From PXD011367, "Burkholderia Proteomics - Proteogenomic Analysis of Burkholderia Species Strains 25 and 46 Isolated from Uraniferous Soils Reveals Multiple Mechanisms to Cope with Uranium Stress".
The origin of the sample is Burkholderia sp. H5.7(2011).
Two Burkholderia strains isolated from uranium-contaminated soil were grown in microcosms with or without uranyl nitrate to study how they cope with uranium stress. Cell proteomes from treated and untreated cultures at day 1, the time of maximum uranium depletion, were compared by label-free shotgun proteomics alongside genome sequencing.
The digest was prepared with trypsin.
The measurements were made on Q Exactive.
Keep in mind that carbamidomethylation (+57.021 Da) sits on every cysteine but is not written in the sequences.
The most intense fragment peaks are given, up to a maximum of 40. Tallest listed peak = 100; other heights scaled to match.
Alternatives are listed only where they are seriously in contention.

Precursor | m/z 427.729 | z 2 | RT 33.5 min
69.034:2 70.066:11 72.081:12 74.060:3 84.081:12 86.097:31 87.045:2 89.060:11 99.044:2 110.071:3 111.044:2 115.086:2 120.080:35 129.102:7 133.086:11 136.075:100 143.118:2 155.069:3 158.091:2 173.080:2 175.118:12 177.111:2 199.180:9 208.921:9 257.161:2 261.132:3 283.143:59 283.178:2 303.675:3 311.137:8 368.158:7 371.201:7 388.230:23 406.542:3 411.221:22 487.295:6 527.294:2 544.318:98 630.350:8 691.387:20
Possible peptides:
1) YFGVGGVR, 99%
PTMs: none; Elemental formula: C40H59N11O10; Calculated monoisotopic mass: 853.4446 Da; Explained intensity: 70%; Backbone bonds with an ion: 5 of 7; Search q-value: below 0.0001; Measured neutral mass: 853.443 Da; Order not shown by the fragments: G5-V7
Interpreted peaks: 175.118 -> y1 | 388.230 -> y4 | 487.295 -> y5 | 544.318 -> y6 | 691.387 -> y7 | 311.137 -> b2 | 368.158 -> b3 | 158.091 -> y1-NH3 | 257.161 -> y2-NH3 | 371.201 -> y4-NH3 | 527.294 -> y6-NH3 | 283.143 -> a2 | 72.081 -> immonium V | 120.080 -> immonium F | 136.075 -> immonium Y